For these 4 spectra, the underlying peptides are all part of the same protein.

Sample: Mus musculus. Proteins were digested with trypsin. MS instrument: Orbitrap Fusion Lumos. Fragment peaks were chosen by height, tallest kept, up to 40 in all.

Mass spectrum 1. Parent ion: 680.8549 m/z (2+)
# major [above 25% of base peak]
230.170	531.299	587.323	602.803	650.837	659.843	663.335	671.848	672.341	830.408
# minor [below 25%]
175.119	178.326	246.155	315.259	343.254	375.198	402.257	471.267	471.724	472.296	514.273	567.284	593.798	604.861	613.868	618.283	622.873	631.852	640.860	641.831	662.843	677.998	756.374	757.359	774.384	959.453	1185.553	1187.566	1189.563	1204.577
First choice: [TMT6plex]-LQ[Deamidated]DQDERAR (prob. 99%)
Matched peaks: 175.119 y1, 230.170 whole tag, 246.155 y2, 315.259 a1, 343.254 b1, 402.257 y3, 472.296 b2, 514.273 y4-17, 531.299 y4, 587.323 b3, 593.798 b8^2, 671.848 parent-18^2, 672.341 parent-17^2, 756.374 y6-18, 757.359 y6-17, 774.384 y6, 830.408 b5, 959.453 b6

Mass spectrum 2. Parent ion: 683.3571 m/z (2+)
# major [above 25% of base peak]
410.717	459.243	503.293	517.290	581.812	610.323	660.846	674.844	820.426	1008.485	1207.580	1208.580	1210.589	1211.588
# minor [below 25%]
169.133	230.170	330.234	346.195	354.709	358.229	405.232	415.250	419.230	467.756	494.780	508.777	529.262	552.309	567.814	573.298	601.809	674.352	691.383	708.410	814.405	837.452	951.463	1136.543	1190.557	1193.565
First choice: [TMT6plex]-QGHREPVQGE (prob. 99%)
Matched peaks: 230.170 whole tag, 330.234 a1, 358.229 b1, 410.717 b5-17^2, 415.250 b2, 419.230 b5^2, 459.243 b6-17^2, 467.756 b6^2, 508.777 b7-17^2, 517.290 b7^2, 529.262 y5, 552.309 b3, 674.352 parent-18^2, 674.844 parent-17^2, 691.383 b4-17, 708.410 b4, 814.405 y7, 820.426 b5-17, 837.452 b5, 951.463 y8, 1008.485 y9

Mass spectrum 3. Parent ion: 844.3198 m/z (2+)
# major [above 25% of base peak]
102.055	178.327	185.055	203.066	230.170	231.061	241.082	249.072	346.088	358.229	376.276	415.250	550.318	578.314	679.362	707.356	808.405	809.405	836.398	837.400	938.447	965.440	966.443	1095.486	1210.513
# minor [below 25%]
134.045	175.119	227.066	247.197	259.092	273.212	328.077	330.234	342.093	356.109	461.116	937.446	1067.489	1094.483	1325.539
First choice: [TMT6plex]-QGYEEEEDDDDD (prob. 99%)
Matched peaks: 102.055 imm(E), 134.045 y1, 230.170 whole tag, 231.061 y2-18, 241.082 int EE-18, 249.072 y2, 259.092 int EE, 330.234 a1, 346.088 y3-18, 358.229 b1, 415.250 b2, 461.116 y4-18, 550.318 a3, 578.314 b3, 679.362 a4, 707.356 b4, 808.405 a5, 836.398 b5, 937.446 a6, 965.440 b6, 1094.483 b7

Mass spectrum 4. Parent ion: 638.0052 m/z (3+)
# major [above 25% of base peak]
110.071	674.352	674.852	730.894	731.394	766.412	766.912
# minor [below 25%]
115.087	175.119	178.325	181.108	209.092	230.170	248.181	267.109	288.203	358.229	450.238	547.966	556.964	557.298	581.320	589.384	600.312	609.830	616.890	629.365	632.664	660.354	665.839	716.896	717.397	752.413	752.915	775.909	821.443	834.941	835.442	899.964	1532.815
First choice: [TMT6plex]-QGHREPVQGEIAHQP (prob. 99%)
Matched peaks: 110.071 imm(H), 230.170 whole tag, 358.229 b1, 581.320 b8^2, 609.830 b9^2, 665.839 b10-17^2, 674.352 b10^2, 674.852 b10^2 isotope, 730.894 b11^2, 731.394 b11^2 isotope, 766.412 b12^2, 766.912 b12^2 isotope, 834.941 b13^2

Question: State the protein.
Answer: Histidine-rich calcium-binding protein (Hrc, Q9WVE4).

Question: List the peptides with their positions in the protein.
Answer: QGYEEEEDDDDD (337-348), LQDQDERAR (486-494), QGHREPVQGE (495-504), QGHREPVQGEIAHQP (495-509).

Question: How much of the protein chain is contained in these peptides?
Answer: 36 out of 738 residues (5%).